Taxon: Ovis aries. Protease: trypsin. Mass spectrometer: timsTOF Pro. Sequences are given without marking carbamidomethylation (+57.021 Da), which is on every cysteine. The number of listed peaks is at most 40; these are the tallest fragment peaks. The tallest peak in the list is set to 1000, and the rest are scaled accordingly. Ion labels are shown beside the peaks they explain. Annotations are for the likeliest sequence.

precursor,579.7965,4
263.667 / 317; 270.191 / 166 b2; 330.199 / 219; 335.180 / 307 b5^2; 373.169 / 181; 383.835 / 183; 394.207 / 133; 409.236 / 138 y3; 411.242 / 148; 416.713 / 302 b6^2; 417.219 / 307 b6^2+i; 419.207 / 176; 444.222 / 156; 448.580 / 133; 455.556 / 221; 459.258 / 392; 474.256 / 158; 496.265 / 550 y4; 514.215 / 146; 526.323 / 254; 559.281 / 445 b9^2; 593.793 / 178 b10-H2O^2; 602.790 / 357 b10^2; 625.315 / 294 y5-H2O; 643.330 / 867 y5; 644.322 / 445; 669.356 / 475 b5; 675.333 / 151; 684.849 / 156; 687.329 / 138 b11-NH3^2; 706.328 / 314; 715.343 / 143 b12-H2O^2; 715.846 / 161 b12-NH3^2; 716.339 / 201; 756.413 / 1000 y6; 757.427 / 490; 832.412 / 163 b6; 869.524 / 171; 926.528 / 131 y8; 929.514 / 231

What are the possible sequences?
IRFHDYLGDSWGILFSHPR (prob. 0.99)

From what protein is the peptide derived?
Peroxiredoxin-6 (Prdx6, M4T8F1), residues 23 to 41.

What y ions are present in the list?
y3, y4, y5, y6 and y8.

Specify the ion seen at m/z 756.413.
At m/z 756.413: y6, corresponding to the last 6 residues (LFSHPR), charge 1+.

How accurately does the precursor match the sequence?
The deviation from the calculated m/z of 579.7973 is -1.3 ppm.